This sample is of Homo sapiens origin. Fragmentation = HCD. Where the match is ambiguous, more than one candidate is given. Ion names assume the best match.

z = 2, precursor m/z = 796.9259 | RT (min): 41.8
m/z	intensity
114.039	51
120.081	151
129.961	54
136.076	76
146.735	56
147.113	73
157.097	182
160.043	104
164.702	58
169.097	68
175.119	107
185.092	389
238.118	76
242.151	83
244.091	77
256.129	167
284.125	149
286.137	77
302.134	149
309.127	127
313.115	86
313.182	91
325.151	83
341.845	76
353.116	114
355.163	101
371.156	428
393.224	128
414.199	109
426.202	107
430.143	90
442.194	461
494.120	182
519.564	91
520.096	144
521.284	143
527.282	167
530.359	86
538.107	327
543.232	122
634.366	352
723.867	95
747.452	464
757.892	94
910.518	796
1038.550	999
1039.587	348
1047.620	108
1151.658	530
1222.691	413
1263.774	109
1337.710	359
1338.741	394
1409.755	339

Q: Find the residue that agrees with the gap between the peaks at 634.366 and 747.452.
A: Between the peaks lies a gap of 113.086, matching leucine or isoleucine (L/I), for which the residue mass is 113.084.

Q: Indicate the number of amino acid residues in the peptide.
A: Residues: 14.

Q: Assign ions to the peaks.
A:
175.119: y1+
393.224: y3+
521.284: y4+
634.366: y5+
747.452: y6+
910.518: y7+
1151.658: y9+
1222.691: y10+
1337.710: y11+
185.092: b2+
256.129: b3+
371.156: b4+
442.194: b5+
238.118: b3-H2O+
157.097: a2+
414.199: a5+
169.097: int. PA
242.151: int. LQ
284.125: int. PAD
355.163: int. PADA
120.081: imm. F
136.076: imm. Y

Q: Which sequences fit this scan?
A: SPADALQYLLQFAR (99%)

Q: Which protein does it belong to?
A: Integrator complex subunit 4 (INTS4, Q96HW7), residues 48 to 61.

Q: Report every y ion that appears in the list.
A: y1, y3, y4, y5, y6, y7, y9, y10 and y11.